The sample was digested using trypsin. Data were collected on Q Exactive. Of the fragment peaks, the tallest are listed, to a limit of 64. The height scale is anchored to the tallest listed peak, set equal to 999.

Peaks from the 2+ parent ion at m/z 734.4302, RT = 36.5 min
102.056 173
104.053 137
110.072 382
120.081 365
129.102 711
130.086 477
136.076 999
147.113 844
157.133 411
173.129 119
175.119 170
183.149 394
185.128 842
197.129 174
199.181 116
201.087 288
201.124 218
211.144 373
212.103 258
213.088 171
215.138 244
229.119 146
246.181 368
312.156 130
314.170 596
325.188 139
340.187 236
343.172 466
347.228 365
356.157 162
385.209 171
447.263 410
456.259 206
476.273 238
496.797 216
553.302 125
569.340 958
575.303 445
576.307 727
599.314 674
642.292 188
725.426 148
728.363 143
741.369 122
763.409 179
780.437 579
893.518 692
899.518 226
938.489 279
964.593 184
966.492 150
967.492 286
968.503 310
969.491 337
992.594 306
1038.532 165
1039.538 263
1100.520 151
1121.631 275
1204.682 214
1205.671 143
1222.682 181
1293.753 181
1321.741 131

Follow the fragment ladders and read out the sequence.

Neutral precursor mass: 1466.846 Da, from m/z 734.4302 at charge 2+.

y series, read from the C-terminus, starting from water plus a proton (19.018):
y1 147.113: +128.095 = K
y2 246.181: +99.068 = V
y3 347.228: +101.047 = T
y4 476.273: +129.045 = E
y(n) 899.518: +423.245 = residues left unassigned
Gap from the last y ion to MH+: 568.34 = residues left unassigned

We read the b series from the N-terminus, starting from a proton (1.007):
b(n) 343.172: +342.165 = perhaps R + W (order unknown)
b(n) 456.259: +113.087 = L/I
b(n) 569.340: +113.081 = L/I
b(n) 780.437: +211.097 = perhaps N + P (order unknown)
b(n) 893.518: +113.081 = L/I
b(n) 992.594: +99.076 = V
b(n) 1121.631: +129.037 = E
b(n) 1222.682: +101.051 = T
b(n) 1321.741: +99.059 = V
Last b ion to MH+ minus water: 128.10 = K

What the steps support is {342.165}LL{211.097}LVETVK; they leave the rest open. Mass does not tell L from I, so L stands for either.

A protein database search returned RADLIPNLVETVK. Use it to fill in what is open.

Gap 342.165 -> RAD (342.165)
Gap 211.097 -> PN (211.096)
Total: 1466.846 Da calculated, 1466.846 Da from the precursor.

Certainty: 0.99
Labelled peaks:
- 102.06: immonium E
- 129.10: y1-H2O
- 130.09: y1-NH3
- 147.11: y1
- 246.18: y2
- 325.19: b6-NH3^2
- 343.17: b3
- 347.23: y3
- 447.26: b8^2
- 456.26: b4
- 476.27: y4
- 496.80: b9^2
- 569.34: b5
- 725.43: prec-H2O^2
- 763.41: b7-NH3
- 780.44: b7
- 893.52: b8
- 899.52: y8
- 964.59: a9
- 992.59: b9
- 1121.63: b10
- 1222.68: b11
- 1293.75: y12-H2O
- 1321.74: b12
Further peaks fit a co-eluting peptide: GQYGHVVIDMYPLEPGSNPK (3+), giving y6 599.31, b7 741.37, y9 938.49, b10 1100.52